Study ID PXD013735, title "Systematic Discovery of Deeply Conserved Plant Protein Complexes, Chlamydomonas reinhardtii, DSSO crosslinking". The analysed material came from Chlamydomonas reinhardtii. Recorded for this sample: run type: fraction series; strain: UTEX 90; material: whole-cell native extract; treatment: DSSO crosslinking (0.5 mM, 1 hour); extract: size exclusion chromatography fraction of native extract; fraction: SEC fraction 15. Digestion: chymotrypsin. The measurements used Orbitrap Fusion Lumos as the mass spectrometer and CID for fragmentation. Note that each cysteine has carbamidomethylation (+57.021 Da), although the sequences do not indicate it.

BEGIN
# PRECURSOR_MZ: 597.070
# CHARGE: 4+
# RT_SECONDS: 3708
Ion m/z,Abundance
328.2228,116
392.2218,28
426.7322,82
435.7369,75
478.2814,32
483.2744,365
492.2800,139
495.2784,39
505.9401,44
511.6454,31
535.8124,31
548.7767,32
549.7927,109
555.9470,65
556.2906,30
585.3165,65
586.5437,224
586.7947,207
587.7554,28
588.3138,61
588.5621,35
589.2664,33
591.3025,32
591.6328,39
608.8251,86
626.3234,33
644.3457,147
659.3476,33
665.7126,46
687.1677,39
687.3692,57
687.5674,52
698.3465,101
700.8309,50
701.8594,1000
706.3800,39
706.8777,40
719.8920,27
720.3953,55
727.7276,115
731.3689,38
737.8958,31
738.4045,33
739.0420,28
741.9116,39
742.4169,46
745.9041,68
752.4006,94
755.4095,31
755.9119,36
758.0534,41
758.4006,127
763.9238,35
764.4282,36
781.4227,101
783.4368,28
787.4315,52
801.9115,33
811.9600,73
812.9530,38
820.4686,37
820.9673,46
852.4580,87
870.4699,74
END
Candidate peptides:
1) NLKAVQESIDANKPPGAKGVYW, probability 90%
Formula: C108H169N29O32; Monoisotopic mass: 2384.2488 Da; Backbone bonds with an ion: 7 of 21; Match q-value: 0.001; Source protein: Ribosomal protein (CHLRE_02g088900v5, A8I8Z4); Protein positions: 248-269
What each peak is: y11^2+ (608.8251); y12^2+ (644.3457); y13^2+ (701.8594); y14^2+ (758.4006); y14^3+ (505.9401); y15^2+ (801.9115); b7 (783.4368); b7^2+ (392.2218); b8 (870.4699); b8^2+ (435.7369); b9^2+ (492.2800); b10^2+ (549.7927); b11^2+ (585.3165); b13^2+ (706.3800); b21^3+ (727.7276); b8-H2O (852.4580); b8-H2O^2+ (426.7322); b9-H2O^2+ (483.2744); b14-H2O^2+ (745.9041); b13^2+ isotope (706.8777)